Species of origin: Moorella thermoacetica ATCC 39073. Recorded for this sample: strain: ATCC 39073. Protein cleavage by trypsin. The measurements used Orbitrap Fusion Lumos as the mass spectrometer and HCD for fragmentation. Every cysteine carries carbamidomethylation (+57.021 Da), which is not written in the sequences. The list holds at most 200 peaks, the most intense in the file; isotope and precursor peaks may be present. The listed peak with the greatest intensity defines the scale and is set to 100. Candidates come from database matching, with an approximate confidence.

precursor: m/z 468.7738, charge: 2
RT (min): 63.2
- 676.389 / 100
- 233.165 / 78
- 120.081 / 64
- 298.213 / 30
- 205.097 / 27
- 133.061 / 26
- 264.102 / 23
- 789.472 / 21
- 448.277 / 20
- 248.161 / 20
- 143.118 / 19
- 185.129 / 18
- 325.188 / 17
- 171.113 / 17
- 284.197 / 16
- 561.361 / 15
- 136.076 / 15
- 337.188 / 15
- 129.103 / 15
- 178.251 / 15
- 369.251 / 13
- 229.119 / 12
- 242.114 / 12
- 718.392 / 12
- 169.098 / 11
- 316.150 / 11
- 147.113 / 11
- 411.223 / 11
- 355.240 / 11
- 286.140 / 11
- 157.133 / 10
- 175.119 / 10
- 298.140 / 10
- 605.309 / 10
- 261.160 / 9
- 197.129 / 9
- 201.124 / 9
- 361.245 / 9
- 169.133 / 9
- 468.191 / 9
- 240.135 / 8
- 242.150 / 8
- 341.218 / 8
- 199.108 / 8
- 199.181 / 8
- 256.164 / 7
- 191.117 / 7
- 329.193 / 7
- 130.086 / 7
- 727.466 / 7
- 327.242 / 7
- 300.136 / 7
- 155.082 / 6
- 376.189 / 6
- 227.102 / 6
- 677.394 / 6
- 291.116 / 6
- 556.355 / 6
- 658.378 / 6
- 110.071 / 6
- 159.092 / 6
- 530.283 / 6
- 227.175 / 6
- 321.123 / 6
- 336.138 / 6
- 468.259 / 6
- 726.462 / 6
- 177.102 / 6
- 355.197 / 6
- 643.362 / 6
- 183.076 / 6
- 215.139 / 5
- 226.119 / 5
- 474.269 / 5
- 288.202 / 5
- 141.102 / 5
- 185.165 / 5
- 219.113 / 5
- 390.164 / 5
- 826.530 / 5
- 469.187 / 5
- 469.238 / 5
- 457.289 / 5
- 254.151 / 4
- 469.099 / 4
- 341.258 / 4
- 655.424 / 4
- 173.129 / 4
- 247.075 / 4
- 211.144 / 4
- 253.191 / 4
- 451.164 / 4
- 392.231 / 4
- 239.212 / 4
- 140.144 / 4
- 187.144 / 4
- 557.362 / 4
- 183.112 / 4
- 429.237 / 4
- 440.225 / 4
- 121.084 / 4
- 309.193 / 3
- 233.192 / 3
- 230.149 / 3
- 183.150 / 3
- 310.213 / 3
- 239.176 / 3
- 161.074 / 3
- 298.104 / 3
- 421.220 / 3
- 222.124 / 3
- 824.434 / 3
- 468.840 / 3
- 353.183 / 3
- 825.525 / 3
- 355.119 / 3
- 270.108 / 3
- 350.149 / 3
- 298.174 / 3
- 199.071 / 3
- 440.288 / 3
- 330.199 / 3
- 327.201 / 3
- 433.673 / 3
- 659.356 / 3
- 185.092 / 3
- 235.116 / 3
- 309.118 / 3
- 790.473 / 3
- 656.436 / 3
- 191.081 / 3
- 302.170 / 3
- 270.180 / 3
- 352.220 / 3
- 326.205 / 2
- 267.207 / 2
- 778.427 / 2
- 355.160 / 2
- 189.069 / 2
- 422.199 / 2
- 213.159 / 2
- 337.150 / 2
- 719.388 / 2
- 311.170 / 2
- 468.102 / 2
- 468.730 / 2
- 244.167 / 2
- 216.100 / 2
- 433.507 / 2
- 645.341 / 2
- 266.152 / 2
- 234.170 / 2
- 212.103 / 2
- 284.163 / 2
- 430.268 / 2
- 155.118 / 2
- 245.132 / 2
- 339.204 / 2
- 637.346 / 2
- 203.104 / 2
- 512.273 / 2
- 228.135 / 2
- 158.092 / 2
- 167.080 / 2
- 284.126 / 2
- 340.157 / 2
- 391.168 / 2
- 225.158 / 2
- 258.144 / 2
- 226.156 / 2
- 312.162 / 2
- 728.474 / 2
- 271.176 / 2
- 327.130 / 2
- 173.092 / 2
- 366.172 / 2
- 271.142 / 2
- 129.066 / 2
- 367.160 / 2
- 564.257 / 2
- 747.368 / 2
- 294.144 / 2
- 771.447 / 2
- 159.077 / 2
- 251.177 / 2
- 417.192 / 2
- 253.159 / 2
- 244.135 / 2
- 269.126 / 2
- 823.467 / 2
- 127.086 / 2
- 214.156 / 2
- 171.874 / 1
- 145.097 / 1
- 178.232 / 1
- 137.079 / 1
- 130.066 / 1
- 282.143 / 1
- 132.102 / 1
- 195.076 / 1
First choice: FIDISLTK [99%]
PTMs: none
Precursor mass error: +0.3 ppm
Bonds covered: 7 of 7
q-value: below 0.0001
Observed mass: 935.533 Da
Order not fixed by the main ion series: none
Marked peaks: {"120.081": "F immonium", "121.084": "F immonium isotope", "129.103": "y1-H2O", "130.086": "y1-NH3", "147.113": "y1", "230.149": "y2-H2O", "233.165": "a2", "234.170": "a2 isotope", "248.161": "y2", "261.160": "b2", "284.163": "internal-SLT-H2O", "298.140": "internal-DIS-H2O", "302.170": "internal-SLT", "316.150": "internal-DIS", "361.245": "y3", "376.189": "b3", "429.237": "internal-IDIS", "430.268": "y4-H2O", "448.277": "y4", "561.361": "y5", "658.378": "y6-H2O", "659.356": "y6-NH3", "676.389": "y6", "677.394": "y6 isotope", "789.472": "y7", "790.473": "y7 isotope"}